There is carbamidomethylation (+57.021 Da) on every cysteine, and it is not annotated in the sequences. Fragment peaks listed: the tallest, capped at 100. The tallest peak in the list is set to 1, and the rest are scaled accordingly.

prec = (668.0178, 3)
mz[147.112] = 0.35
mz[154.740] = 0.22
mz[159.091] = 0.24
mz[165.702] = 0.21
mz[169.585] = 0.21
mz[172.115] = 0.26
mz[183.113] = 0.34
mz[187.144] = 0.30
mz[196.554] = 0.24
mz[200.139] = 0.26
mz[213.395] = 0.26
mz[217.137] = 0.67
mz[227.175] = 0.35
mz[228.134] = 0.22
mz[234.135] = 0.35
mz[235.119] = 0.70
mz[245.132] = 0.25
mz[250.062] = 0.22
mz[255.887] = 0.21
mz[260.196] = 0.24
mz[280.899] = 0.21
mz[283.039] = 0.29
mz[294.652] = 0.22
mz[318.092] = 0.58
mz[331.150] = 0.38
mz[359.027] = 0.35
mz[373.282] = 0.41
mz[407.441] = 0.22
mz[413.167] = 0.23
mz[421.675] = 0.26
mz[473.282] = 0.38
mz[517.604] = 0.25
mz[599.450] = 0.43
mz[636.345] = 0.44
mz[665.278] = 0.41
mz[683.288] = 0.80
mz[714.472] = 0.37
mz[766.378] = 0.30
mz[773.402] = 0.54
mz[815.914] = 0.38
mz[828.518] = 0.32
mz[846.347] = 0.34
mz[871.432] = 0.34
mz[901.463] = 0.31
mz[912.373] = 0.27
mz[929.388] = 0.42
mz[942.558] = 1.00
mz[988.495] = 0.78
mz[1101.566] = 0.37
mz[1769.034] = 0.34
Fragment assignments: y1 (147.112), y3²⁺ (187.144), b2 (235.119), y2 (260.196), b3-H2O (331.150), y3 (373.282), y5 (599.450), b6-H2O (665.278), b6 (683.288), y6 (714.472), y7 (828.518), b7 (846.347), b8-H2O (929.388), y8 (942.558)
Best candidate: HPNYNGYTINNDILLIK (0.99)
Modifications: none
Elemental formula: C91H140N24O27
Theoretical neutral mass: 2001.0320 Da
Matched intensity: 36%
Cleavages seen: 10 of 16
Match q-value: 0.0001
Measured neutral mass: 2001.032 Da
Residues the ladder does not order: H1-P2, N3-G6, T8-I9

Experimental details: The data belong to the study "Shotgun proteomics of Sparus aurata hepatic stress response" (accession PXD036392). The specimen is from Sparus aurata. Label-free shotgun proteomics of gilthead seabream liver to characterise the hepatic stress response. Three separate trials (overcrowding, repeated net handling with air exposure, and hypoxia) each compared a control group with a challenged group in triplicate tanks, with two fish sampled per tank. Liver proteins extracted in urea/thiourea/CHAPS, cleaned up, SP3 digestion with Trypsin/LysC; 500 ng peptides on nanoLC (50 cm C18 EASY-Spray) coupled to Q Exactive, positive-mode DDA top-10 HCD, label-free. Experimental condition: material: liver; trial: overcrowding; time: 54 days. Cleaved with trypsin. Instrument for these spectra: Q Exactive.